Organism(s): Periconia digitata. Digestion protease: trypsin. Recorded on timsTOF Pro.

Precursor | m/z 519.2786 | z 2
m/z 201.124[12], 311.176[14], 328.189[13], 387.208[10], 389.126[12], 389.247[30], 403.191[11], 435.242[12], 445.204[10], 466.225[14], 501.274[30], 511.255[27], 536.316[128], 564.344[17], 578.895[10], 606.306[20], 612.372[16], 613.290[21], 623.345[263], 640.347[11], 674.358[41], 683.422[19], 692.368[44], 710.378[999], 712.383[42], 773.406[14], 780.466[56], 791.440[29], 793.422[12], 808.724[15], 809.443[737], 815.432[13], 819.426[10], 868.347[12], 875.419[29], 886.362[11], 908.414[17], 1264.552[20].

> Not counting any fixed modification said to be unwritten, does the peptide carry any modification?
Nope.

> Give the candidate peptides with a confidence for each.
- EVVSSFITR: 99%

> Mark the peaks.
[(389.247, "y3"), (536.316, "y4"), (623.345, "y5"), (710.378, "y6"), (809.443, "y7"), (328.189, "b3"), (692.368, "y6-H2O"), (791.440, "y7-H2O"), (201.124, "a2")]

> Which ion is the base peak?
m/z 710.378 is labelled y6, which refers to the last 6 residues (SSFITR), charge 1+.

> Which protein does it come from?
Amidase domain-containing protein (PDIGIT_LOCUS5859, A0A9W4XU12), residues 49 to 57.

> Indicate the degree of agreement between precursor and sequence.
Calculated m/z 519.2849 implies an error of -12.2 ppm.

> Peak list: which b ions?
b3.